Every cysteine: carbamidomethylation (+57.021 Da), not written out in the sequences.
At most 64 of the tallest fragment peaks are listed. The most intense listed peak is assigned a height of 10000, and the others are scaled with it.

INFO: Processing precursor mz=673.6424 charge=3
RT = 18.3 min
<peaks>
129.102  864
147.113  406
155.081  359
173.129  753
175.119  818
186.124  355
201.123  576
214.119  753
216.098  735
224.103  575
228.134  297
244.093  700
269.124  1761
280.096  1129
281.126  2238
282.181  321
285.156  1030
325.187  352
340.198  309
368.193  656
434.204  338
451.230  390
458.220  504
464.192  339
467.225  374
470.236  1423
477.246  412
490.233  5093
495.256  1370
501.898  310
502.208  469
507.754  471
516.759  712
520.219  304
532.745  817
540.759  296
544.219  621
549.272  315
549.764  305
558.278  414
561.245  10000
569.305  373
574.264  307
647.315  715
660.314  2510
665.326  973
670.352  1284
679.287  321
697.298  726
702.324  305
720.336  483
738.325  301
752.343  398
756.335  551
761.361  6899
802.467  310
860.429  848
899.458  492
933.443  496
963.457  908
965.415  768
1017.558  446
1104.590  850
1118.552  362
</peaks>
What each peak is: 175.119 = y1, 269.124 = PGN internal, 281.126 = y4^2, 368.193 = PGNV internal, 464.192 = y3, 467.225 = b6-CH4SO, 544.219 = y4-NH3, 561.245 = y4, 660.314 = y5, 761.361 = y6, 860.429 = y7
Match: AGTM(+15.99)GPVCTPGNVTVPCER, 90%
PTMs: oxidation on M4
Molecular formula: C81H135N25O29S3
Calculated mass: 2017.9020 Da
Error: +1.7 ppm
Bonds covered: 6 of 18

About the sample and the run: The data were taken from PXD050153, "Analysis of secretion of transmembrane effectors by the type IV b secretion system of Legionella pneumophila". Sampled organism(s): Legionella pneumophila. For digestion, trypsin was used. Spectra were recorded on Q Exactive using HCD fragmentation.